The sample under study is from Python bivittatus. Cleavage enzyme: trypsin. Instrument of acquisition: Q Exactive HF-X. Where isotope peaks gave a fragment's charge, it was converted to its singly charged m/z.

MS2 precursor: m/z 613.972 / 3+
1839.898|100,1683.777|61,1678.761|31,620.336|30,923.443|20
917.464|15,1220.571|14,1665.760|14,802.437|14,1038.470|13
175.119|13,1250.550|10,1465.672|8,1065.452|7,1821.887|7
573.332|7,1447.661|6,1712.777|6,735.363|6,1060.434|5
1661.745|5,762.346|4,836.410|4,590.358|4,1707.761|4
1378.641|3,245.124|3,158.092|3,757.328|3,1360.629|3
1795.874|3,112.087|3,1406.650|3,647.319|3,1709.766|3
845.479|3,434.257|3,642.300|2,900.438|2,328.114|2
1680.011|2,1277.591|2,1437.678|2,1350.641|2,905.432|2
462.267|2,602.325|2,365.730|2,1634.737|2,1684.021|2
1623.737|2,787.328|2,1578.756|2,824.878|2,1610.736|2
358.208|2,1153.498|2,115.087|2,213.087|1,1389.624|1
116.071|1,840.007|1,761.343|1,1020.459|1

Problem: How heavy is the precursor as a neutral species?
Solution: Result 1838.894 Da; calc: (m/z − 1.00728) × 3.

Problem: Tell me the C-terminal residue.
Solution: It is arginine (R).

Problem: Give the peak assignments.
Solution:
* 175.12 = y1 +R
* 462.27 = y4 +SLS
* 620.34 = y6 +GT
* 735.36 = y7 +D
* 836.41 = y8 +T
* 923.44 = y9 +S
* 1038.47 = y10 +D
* 1153.50 = y11 +D
* 1250.55 = y12 +P
* 1406.65 = y13 +R
* 434.26 = b1 +[TMTpro]-E
* 590.36 = b2 +R
* 802.44 = b4 +PD
* 917.46 = b5 +D
* 1220.57 = b8 +STD
* 1277.59 = b9 +G
* 1378.64 = b10 +T
* 1465.67 = b11 +S
* 1578.76 = b12 +L
* 158.09 = y1-NH3
* 245.12 = y2-NH3
* 358.21 = y3-NH3
* 602.33 = y6-H2O
* 905.43 = y9-H2O
* 1020.46 = y10-H2O
* 1389.62 = y13-NH3
* 573.33 = b2-NH3
* 900.44 = b5-NH3
* 1360.63 = b10-H2O
* 1447.66 = b11-H2O
* 824.88 = b13-NH3++
* 1350.64 = a10
* 1437.68 = a11
* 1839.90 = parent
* 213.09 = int PD
* 328.11 = int PDD
* 112.09 = immonium R-NH3

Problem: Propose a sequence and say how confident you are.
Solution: [TMTpro]-ERPDDSTDGTSLSR 0.99